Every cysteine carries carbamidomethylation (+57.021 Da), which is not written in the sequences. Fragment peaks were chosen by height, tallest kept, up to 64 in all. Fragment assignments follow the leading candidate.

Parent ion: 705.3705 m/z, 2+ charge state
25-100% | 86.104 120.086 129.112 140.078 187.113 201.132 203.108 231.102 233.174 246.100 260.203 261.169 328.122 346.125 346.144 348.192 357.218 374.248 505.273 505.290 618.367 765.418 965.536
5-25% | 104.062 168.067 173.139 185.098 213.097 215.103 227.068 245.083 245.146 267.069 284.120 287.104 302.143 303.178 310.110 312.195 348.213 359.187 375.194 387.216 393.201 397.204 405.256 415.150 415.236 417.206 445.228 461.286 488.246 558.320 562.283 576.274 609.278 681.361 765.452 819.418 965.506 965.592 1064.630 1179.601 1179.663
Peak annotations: 505.27 -> y(4), 618.37 -> y(5), 765.42 -> y(6), 965.54 -> y(8), 1064.63 -> y(9), 1179.66 -> y(10), 231.10 -> b(2), 346.13 -> b(3), 357.22 -> y(3)-NH3, 488.25 -> y(4)-NH3, 348.19 -> internal-SLF, 374.25 -> internal-LFI
Possible identities:
- TEDVSLFIMNLK, probability 99%
PTMs: none
Intensity explained: 29%
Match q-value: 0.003
From protein: DNA-directed RNA polymerase subunit alpha (rpoA, P56001)
Residues: 75-86
Species: Helicobacter pylori
Measured neutral mass: 1408.726 Da
Order not shown by the fragments: T1-E2, S5-L6, M9-K12

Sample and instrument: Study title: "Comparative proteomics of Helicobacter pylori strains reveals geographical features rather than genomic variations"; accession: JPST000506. Conditions of this sample: organism: Helicobacter pylori. Protein cleavage by trypsin.